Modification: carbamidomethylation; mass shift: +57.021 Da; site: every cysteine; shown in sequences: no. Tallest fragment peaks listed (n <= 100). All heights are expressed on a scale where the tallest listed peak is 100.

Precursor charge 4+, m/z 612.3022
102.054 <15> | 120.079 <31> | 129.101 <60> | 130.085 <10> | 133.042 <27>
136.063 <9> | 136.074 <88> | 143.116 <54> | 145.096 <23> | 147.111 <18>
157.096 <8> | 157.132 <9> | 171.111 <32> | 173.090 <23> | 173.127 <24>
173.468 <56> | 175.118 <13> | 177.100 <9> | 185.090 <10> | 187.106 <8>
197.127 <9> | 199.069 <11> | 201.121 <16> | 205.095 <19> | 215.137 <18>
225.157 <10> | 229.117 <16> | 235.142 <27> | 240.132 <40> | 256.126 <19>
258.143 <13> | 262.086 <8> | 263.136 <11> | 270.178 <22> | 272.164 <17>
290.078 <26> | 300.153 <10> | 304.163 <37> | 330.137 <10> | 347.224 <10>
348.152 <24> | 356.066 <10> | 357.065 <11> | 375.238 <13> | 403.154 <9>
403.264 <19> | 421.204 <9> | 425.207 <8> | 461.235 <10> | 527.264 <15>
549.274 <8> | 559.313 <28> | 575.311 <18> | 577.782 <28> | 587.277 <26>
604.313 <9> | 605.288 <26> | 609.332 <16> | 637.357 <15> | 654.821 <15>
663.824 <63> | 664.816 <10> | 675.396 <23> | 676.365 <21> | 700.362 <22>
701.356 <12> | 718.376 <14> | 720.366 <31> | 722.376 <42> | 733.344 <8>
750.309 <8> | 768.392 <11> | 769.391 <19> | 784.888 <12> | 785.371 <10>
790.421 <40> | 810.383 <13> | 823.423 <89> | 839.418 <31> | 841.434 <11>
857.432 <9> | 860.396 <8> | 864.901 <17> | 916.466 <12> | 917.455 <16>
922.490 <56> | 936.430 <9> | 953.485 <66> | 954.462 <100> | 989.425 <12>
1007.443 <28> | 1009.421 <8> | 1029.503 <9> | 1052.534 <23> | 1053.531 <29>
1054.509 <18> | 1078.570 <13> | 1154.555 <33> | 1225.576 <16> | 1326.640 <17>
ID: EKPSYICEITATVDYTGDKQK
ID confidence: 0.99
Runners-up: none close
Mods: only the fixed ones | Molecular formula: C106H168N26O38S | Monoisotopic mass: 2445.1734 Da | Error: +2.6 ppm | Backbone bonds with an ion: 13 of 20 | Organism: Labeo rohita | Neutral mass: 2445.180 Da | Order taken from the database: E1-K2, P3-Y5, T10-A11, V13-D14, G17-D18, K19-Q20
Annotation:
m/z 102.054: a(1)
m/z 129.101: y(1)-H2O
m/z 130.085: y(1)-NH3
m/z 133.042: imm(C(cam))
m/z 136.074: imm(Y)
m/z 147.111: y(1)
m/z 240.132: b(2)-H2O
m/z 258.143: b(2)
m/z 348.152: int PSY
m/z 403.264: y(3)
m/z 461.235: int PSYI
m/z 527.264: y(9)²⁺
m/z 575.311: y(5)
m/z 577.782: y(10)²⁺
m/z 587.277: b(5)-H2O
m/z 605.288: b(5)
m/z 654.821: y(12)-H2O²⁺
m/z 663.824: y(12)²⁺
m/z 676.365: y(6)
m/z 700.362: b(6)-H2O
m/z 718.376: b(6)
m/z 720.366: y(13)²⁺
m/z 750.309: int PSYICE
m/z 784.888: y(14)²⁺
m/z 839.418: y(7)
m/z 860.396: b(7)-H2O
m/z 864.901: y(15)²⁺
m/z 936.430: b(16)²⁺
m/z 989.425: b(8)-H2O
m/z 1007.443: b(8)
m/z 1154.555: y(10)
m/z 1326.640: y(12)

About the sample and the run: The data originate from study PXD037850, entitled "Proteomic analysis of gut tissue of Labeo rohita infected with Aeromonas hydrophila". The sample was obtained from Labeo rohita. Experimental condition: material: intestine tissue; treatment: vehicle (PBS injection); time: 48 hours post infection. Enzyme: trypsin. Fragmentation: HCD; instrument: Orbitrap Fusion.